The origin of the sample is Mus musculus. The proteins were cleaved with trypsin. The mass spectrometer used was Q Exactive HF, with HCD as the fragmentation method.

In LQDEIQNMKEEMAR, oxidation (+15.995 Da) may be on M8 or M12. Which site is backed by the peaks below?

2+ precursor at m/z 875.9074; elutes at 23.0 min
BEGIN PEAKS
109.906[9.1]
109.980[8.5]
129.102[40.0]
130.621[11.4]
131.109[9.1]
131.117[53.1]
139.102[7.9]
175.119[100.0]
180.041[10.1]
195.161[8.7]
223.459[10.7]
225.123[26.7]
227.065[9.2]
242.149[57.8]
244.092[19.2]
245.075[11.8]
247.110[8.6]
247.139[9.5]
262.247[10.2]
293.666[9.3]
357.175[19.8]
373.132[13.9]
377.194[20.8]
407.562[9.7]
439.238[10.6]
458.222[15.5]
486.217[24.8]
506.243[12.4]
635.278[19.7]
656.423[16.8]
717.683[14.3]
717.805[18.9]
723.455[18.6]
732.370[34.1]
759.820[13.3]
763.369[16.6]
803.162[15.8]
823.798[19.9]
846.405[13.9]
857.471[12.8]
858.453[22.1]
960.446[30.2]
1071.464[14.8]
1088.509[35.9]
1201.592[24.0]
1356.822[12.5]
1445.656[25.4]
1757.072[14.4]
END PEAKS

M8 bears the modification, and the peptide is LQDEIQNM[Oxidation]KEEMAR. The assignment to M8 agrees with y3+ at 377.194, y5+ at 635.278 and y6+ at 763.369, while the assignment to M12 does not.

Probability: 0.99
Identified fragments:
175.12  y1+
225.12  b2-NH3+
242.15  b2+
357.18  b3+
373.13  internal-QDE
377.19  y3+
458.22  a4+
486.22  b4+
506.24  y4+
635.28  y5+
763.37  y6+
846.41  y7-CH4SO+
960.45  y8-CH4SO+
1088.51  y9-CH4SO+
1201.59  y10-CH4SO+
1445.66  y12-CH4SO+